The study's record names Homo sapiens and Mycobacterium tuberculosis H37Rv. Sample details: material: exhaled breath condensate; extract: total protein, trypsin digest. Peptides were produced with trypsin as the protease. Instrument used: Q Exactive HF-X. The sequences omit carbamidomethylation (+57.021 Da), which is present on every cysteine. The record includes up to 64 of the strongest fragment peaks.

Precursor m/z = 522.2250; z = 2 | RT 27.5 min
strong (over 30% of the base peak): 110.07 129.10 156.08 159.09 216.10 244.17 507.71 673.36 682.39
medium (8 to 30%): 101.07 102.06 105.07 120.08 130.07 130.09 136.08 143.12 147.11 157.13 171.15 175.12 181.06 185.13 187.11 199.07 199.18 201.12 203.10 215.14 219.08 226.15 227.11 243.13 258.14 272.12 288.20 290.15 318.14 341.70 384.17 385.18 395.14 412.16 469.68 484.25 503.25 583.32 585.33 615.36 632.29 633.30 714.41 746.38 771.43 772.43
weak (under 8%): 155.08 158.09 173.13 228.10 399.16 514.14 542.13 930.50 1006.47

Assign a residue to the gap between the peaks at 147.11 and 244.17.
With a residue mass of 97.05, proline (P) matches the gap of 97.06.

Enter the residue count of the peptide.
Length: 9 residues.

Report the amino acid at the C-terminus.
Lysine, symbol K.

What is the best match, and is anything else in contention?
[Gln->pyro-Glu]-QNWESGDPK
ID confidence: confident

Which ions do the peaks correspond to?
244.17 [y(2)]; 129.10 [y(1)-H2O]; 159.09 [immonium W]; 503.25 [y(5)]; 147.11 [y(1)]; 226.15 [y(2)-H2O]; 130.09 [y(1)-NH3]; 395.14 [b(3)-NH3]; 101.07 [immonium Q]; 102.06 [immonium E]; 412.16 [b(3)]; 384.17 [a(3)]; 632.29 [y(6)]

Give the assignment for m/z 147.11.
The ion y(1) accounts for m/z 147.11: the last residue (K), charge 1+.